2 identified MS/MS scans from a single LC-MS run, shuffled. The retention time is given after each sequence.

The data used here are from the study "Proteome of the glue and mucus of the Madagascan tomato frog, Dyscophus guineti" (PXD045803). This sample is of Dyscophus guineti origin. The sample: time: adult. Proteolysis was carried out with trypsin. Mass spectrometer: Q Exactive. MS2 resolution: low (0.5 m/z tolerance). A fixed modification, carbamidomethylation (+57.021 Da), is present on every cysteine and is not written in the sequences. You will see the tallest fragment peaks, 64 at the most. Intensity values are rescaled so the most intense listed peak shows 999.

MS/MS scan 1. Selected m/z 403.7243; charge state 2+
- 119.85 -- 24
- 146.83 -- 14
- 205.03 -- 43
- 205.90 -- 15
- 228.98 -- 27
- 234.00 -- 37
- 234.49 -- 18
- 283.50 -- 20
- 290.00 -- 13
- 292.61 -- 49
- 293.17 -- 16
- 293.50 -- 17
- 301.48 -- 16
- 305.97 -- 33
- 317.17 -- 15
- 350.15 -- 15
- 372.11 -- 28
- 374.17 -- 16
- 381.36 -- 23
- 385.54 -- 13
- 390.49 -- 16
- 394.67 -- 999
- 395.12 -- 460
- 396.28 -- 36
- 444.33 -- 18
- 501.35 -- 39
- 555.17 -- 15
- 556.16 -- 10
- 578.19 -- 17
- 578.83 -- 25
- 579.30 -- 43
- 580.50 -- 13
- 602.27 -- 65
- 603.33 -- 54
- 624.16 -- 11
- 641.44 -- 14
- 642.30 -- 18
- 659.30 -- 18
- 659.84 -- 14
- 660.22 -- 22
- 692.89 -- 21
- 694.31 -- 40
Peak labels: y2 +SK 234.00; y5 +GPL 501.35; y6 +T 602.27; b2 +FG 205.03; b3 +T 305.97; b7 660.22; precursor-H2O++ 394.67
Best candidate: FGTGPLSK
P(correct): 99%
RT (min): 20.2

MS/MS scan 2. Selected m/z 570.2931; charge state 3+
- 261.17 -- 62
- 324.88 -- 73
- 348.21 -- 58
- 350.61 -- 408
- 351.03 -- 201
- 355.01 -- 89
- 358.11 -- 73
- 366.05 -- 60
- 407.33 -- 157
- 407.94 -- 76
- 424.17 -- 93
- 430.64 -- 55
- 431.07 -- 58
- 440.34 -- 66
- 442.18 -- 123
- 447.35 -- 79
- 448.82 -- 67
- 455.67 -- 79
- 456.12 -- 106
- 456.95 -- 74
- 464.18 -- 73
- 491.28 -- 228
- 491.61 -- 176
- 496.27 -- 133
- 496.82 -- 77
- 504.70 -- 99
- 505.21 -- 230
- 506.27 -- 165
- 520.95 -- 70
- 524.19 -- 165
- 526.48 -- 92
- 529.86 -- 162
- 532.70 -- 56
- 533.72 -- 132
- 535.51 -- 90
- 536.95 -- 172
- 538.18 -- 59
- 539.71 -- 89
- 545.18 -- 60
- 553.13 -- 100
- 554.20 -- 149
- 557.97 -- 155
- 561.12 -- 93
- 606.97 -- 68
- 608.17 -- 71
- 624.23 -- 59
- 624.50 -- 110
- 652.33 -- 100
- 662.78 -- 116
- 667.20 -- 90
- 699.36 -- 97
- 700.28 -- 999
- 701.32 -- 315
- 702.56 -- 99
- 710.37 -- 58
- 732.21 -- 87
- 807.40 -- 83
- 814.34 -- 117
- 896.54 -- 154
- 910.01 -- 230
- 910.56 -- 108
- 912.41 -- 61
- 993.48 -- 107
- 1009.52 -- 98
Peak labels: y2 +NK 261.17; y6 700.28; y6++ 350.61; y7++ +L 407.33; y9++ +SF 524.19; y11++ +VT 624.50; b8 896.54; b8++ 448.82; b9 +L 1009.52; b9++ 505.21; b10++ +P 554.20; y6 isotope 701.32
Best candidate: GKEFVTSFLPNNNNK
P(correct): 99%
RT (min): 28.6